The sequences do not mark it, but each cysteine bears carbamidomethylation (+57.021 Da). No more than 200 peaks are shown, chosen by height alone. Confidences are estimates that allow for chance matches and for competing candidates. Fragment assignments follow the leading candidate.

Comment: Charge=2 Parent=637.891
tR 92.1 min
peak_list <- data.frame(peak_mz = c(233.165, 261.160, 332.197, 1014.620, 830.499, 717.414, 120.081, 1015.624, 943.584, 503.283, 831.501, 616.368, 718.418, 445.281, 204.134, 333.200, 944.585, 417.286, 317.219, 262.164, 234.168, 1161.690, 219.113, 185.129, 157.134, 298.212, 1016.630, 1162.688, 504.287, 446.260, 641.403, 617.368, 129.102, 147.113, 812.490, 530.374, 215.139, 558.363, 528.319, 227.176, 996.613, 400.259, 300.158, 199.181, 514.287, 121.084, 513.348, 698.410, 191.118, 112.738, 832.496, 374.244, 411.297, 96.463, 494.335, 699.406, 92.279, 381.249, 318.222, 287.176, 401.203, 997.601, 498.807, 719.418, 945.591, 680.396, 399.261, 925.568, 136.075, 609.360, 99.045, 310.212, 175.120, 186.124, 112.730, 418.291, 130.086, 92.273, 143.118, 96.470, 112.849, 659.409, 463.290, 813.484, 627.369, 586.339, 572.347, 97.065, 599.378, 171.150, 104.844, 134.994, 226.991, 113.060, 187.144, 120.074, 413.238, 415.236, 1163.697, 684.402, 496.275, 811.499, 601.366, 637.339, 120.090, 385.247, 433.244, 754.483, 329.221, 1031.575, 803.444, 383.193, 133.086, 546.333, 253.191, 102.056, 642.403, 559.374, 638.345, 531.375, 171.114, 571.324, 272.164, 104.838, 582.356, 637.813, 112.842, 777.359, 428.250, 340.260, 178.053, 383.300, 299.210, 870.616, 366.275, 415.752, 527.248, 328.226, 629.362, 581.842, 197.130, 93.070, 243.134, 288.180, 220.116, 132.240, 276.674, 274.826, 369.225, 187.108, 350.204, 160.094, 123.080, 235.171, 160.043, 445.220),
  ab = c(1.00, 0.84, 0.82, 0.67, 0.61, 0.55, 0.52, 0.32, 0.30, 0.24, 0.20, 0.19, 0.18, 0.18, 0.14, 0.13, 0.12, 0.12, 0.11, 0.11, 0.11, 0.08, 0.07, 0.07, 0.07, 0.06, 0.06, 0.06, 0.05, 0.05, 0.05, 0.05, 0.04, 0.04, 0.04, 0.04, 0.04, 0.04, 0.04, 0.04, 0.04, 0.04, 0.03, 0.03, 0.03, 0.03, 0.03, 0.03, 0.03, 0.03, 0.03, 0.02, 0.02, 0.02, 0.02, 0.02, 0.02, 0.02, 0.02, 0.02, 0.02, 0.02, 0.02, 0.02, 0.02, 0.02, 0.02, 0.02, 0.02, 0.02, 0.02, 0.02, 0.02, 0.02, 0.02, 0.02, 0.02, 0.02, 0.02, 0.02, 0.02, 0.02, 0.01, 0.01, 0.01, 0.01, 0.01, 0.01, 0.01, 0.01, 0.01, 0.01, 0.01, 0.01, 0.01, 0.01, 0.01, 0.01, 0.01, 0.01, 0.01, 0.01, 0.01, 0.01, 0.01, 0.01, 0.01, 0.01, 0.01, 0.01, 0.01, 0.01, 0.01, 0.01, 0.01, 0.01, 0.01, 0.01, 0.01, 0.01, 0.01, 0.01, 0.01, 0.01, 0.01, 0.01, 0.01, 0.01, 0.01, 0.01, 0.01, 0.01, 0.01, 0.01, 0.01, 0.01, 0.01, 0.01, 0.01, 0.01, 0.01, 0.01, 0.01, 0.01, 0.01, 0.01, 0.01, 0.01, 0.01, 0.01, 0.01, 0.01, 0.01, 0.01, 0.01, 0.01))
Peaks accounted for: 102.056 [imm(E)]; 120.081 [imm(F)]; 121.084 [imm(F) M+1]; 129.102 [y1-H2O]; 130.086 [y1-NH3]; 143.118 [int. LG-CO]; 147.113 [y1]; 157.134 [int. AL-CO]; 171.114 [int. LG]; 185.129 [int. AL]; 186.124 [y2-H2O]; 187.108 [y2-NH3]; 187.144 [int. LT-CO]; 191.118 [int. FA-CO]; 197.130 [int. LT-H2O]; 199.181 [int. LL-CO]; 204.134 [y2]; 215.139 [int. LT]; 219.113 [int. FA]; 220.116 [int. FA M+1]; 227.176 [int. LL]; 233.165 [a2]; 234.168 [a2 M+1]; 235.171 [a2 M+2]; 243.134 [int. EL]; 261.160 [b2]; 262.164 [b2 M+1]; 298.212 [int. ALL]; 299.210 [y3-H2O]; 300.158 [int. LGE]; 317.219 [y3]; 318.222 [y3 M+1]; 332.197 [b3]; 333.200 [b3 M+1]; 350.204 [y7-H2O^2]; 385.247 [int. LTLG]; 399.261 [int. ALLT]; 401.203 [int. TLGE]; 413.238 [int. LGEL]; 415.752 [y8^2]; 417.286 [a4]; 418.291 [a4 M+1]; 428.250 [y4-H2O]; 445.281 [b4]; 446.260 [y4]; 463.290 [y9-H2O^2]; 498.807 [y10-H2O^2]; 503.283 [y5]; 504.287 [y5 M+1]; 530.374 [a5]; 531.375 [a5 M+1]; 558.363 [b5]; 572.347 [y11-H2O^2]; 616.368 [y6]; 617.368 [y6 M+1]; 641.403 [b6-H2O]; 642.403 [b6-H2O M+1]; 659.409 [b6]; 717.414 [y7]; 718.418 [y7 M+1]; 719.418 [y7 M+2]; 754.483 [b7-H2O]; 812.490 [y8-H2O]; 830.499 [y8]; 831.501 [y8 M+1]; 925.568 [y9-H2O]; 943.584 [y9]; 944.585 [y9 M+1]; 945.591 [y9 M+2]; 996.613 [y10-H2O]; 997.601 [y10-NH3]; 1014.620 [y10]; 1015.624 [y10 M+1]; 1016.630 [y10 M+2]; 1161.690 [y11]; 1162.688 [y11 M+1]; 1163.697 [y11 M+2]
Top hit: LFALLTLGELGK (99%)
Modifications: none
Chemical formula: C61H103N13O16
Theoretical neutral mass: 1273.7646 Da
Explained intensity: 89%
Bond coverage: 11 of 11
From protein: Cand-1 (WBGene00280363, A0A2A6C1F5)
Position in protein: 849-860
Species: Pristionchus pacificus
Measured neutral mass: 1273.767 Da

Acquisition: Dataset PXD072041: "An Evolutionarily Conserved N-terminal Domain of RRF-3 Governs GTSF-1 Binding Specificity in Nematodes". Species listed for the study: Caenorhabditis briggsae and Pristionchus pacificus. Conditions of this sample: material: whole animals (gravid adults); genotype: wild type; treatment: IgG control (rabbit IgG); time: adult; extract: immunoprecipitation. Protease for the digest: trypsin. Instrument: Q Exactive Plus (fragmentation by HCD).